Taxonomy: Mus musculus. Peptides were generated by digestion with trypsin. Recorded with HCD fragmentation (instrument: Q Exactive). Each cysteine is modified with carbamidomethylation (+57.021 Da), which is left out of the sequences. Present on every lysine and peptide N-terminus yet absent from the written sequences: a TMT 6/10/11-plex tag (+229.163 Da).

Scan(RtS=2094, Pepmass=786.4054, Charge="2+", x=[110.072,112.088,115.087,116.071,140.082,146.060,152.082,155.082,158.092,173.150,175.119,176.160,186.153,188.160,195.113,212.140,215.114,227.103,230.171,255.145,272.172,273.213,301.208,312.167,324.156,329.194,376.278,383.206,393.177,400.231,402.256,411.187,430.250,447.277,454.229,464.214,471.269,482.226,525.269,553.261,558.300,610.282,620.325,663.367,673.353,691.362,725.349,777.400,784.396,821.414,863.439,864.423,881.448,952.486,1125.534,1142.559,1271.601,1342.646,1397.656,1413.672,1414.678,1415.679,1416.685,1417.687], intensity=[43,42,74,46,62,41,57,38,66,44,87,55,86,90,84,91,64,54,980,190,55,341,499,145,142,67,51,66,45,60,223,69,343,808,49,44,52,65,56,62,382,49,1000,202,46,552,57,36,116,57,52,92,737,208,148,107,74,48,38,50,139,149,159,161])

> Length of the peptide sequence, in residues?
Its length is 13 residues.

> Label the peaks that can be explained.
[(175.119, "y1"), (272.172, "y2"), (329.194, "y3"), (400.231, "y4"), (471.269, "y5"), (558.300, "y6"), (784.396, "y8"), (881.448, "y9"), (952.486, "y10"), (1142.559, "y11"), (1271.601, "y12"), (301.208, "b1"), (430.250, "b2"), (620.325, "b3"), (691.362, "b4"), (158.092, "y1-NH3"), (255.145, "y2-NH3"), (312.167, "y3-NH3"), (383.206, "y4-NH3"), (863.439, "y9-H2O"), (864.423, "y9-NH3"), (1125.534, "y11-NH3"), (673.353, "b4-H2O"), (273.213, "a1"), (402.256, "a2"), (663.367, "a4"), (777.400, "precursor-H2O^2"), (155.082, "int GP"), (195.113, "int PP"), (227.103, "int PE"), (324.156, "int PPE"), (411.187, "int PPES"), (482.226, "int PPESA"), (553.261, "int PPESAA"), (112.088, "immonium R-NH3"), (230.171, "cleaved tag")]

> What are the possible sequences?
AEW(kyn)APPESAAGPR
Confidence: probable, 90%
Next best: none

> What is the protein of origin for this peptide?
Xaa-Arg dipeptidase (Pm20d2, A3KG59), residues 88 to 100.

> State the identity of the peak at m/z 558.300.
The ion y6 gives the peak at m/z 558.300; it corresponds to the last 6 residues (SAAGPR), charge 1+.

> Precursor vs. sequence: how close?
That is an error of +1.3 ppm, since the calculated m/z is 786.4044.